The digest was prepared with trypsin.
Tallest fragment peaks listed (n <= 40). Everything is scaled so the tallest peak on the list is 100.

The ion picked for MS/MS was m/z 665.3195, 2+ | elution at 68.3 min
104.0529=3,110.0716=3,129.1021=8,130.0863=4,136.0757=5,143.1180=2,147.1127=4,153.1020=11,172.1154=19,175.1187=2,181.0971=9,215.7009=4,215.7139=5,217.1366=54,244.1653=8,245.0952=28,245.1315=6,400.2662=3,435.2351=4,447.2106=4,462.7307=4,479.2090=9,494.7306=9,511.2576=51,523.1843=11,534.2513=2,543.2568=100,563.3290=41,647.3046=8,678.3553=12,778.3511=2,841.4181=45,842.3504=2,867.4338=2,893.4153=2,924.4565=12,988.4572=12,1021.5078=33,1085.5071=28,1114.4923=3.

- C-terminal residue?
  K, that is, lysine.

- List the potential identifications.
  MIPM(+15.99)YDYRPK [near certain, 99%]

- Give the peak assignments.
  104.0529 Imm-M
129.1021 y_1-H2O
130.0863 y_1-NH3
136.0757 Imm-Y
147.1127 y_1
217.1366 a_2
244.1653 y_2
245.0952 internal PM(+15.99)
245.1315 b_2
400.2662 y_3
462.7307 y_7-CH4SO^2
494.7306 y_7^2
511.2576 y_8-CH4SO^2
523.1843 internal PM(+15.99)YD
534.2513 y_8-H2O^2
543.2568 y_8^2
563.3290 y_4
678.3553 y_5
841.4181 y_6
842.3504 internal PM(+15.99)YDYR
924.4565 y_7-CH4SO
988.4572 y_7
1021.5078 y_8-CH4SO
1085.5071 y_8

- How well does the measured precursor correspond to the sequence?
  Calculation gives m/z 665.3201, hence an error of -1.0 ppm.

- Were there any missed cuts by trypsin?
  No, none.

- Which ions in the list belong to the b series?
  b2.

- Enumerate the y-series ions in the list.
  y1, y2, y3, y4, y5, y6, y7 and y8.